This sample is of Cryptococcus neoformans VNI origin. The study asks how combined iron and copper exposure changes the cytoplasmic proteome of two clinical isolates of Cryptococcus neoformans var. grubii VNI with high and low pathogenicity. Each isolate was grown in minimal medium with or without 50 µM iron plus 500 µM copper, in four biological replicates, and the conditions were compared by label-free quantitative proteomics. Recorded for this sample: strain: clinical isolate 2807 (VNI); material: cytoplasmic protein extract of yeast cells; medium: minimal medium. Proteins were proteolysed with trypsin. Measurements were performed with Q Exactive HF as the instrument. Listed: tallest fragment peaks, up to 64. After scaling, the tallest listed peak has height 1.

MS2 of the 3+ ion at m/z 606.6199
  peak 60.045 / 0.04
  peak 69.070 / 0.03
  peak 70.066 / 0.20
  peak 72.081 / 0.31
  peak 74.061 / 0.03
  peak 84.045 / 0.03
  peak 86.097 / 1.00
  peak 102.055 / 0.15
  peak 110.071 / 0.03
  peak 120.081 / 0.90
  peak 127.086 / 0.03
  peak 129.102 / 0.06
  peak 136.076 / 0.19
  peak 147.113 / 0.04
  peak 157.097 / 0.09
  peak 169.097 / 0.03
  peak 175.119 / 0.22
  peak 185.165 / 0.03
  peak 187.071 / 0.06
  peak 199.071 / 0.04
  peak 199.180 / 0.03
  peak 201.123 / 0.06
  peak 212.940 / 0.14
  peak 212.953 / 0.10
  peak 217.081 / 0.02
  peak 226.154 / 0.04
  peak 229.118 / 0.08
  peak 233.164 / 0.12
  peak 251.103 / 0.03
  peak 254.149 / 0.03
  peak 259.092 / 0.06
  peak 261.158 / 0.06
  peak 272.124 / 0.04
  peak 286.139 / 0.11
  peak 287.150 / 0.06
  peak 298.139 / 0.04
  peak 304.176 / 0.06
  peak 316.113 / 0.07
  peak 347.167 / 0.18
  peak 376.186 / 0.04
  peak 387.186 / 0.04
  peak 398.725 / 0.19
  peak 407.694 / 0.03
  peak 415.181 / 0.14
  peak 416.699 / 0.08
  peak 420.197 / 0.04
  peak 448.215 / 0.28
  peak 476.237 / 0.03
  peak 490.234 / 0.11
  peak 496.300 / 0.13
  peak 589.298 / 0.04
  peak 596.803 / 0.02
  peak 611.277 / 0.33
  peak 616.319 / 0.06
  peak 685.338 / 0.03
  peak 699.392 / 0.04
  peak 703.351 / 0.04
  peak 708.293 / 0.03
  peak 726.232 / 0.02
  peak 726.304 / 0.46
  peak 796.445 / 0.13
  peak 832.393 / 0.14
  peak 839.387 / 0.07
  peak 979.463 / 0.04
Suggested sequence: FRPAGSSEFIDYTGDR (very strong)
PTMs: none; Molecular formula: C80H116N22O27; Theoretical neutral mass: 1816.8380 Da; Precursor mass error: -0.1 ppm; Explained intensity: 71%; Protein's organism: Cryptococcus neoformans
Annotated peaks:
  peak 60.045 / 0.04 [immonium S]
  peak 69.070 / 0.03 [n/a]
  peak 70.066 / 0.20 [immonium P]
  peak 72.081 / 0.31 [n/a]
  peak 74.061 / 0.03 [immonium T]
  peak 84.045 / 0.03 [immonium E-H2O]
  peak 86.097 / 1.00 [immonium L/I]
  peak 102.055 / 0.15 [immonium E]
  peak 110.071 / 0.03 [n/a]
  peak 120.081 / 0.90 [immonium F]
  peak 127.086 / 0.03 [n/a]
  peak 129.102 / 0.06 [n/a]
  peak 136.076 / 0.19 [immonium Y]
  peak 147.113 / 0.04 [n/a]
  peak 157.097 / 0.09 [n/a]
  peak 169.097 / 0.03 [PA internal]
  peak 175.119 / 0.22 [y1]
  peak 185.165 / 0.03 [n/a]
  peak 187.071 / 0.06 [n/a]
  peak 199.071 / 0.04 [SE-H2O internal]
  peak 199.180 / 0.03 [n/a]
  peak 201.123 / 0.06 [ID-CO internal]
  peak 212.940 / 0.14 [n/a]
  peak 212.953 / 0.10 [n/a]
  peak 217.081 / 0.02 [SE internal]
  peak 226.154 / 0.04 [n/a]
  peak 229.118 / 0.08 [ID internal]
  peak 233.164 / 0.12 [FI-CO internal]
  peak 251.103 / 0.03 [n/a]
  peak 254.149 / 0.03 [n/a]
  peak 259.092 / 0.06 [n/a]
  peak 261.158 / 0.06 [FI internal]
  peak 272.124 / 0.04 [n/a]
  peak 286.139 / 0.11 [n/a]
  peak 287.150 / 0.06 [b2-NH3]
  peak 298.139 / 0.04 [n/a]
  peak 304.176 / 0.06 [b2]
  peak 316.113 / 0.07 [n/a]
  peak 347.167 / 0.18 [y3]
  peak 376.186 / 0.04 [FID internal]
  peak 387.186 / 0.04 [n/a]
  peak 398.725 / 0.19 [n/a]
  peak 407.694 / 0.03 [b8-H2O++]
  peak 415.181 / 0.14 [n/a]
  peak 416.699 / 0.08 [b8++]
  peak 420.197 / 0.04 [y7++]
  peak 448.215 / 0.28 [y4]
  peak 476.237 / 0.03 [n/a]
  peak 490.234 / 0.11 [b9++]
  peak 496.300 / 0.13 [n/a]
  peak 589.298 / 0.04 [n/a]
  peak 596.803 / 0.02 [n/a]
  peak 611.277 / 0.33 [y5]
  peak 616.319 / 0.06 [b6]
  peak 685.338 / 0.03 [b7-H2O]
  peak 699.392 / 0.04 [n/a]
  peak 703.351 / 0.04 [b7]
  peak 708.293 / 0.03 [y6-H2O]
  peak 726.232 / 0.02 [n/a]
  peak 726.304 / 0.46 [y6]
  peak 796.445 / 0.13 [n/a]
  peak 832.393 / 0.14 [b8]
  peak 839.387 / 0.07 [y7]
  peak 979.463 / 0.04 [b9]